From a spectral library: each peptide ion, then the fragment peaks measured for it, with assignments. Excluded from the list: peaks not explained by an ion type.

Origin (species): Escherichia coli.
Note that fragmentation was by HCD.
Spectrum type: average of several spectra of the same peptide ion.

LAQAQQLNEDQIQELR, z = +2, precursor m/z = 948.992
157.133	139	a2
175.119	362	y1
185.128	258	b2
257.124	78	QQ internal
271.140	106	AQA internal
288.203	339	y2
313.187	656	b3
384.224	344	b4
417.246	256	y3
441.245	99	AQQL internal
495.256	123	b5-NH3
512.283	179	b5
545.304	511	y4
623.316	84	b6-NH3
640.341	157	b6
658.390	200	y5
753.425	65	b7
769.419	61	y6-NH3
786.446	367	y6
901.474	368	y7
1030.516	300	y8
1127.538	104	y9-NH3
1144.560	999	y9
1257.644	720	y10
1367.690	73	y11-H2O
1368.679	246	y11-NH3
1385.702	475	y11
1496.734	147	y12-NH3
1513.760	246	y12
1584.793	271	y13
Reliability: high, 99%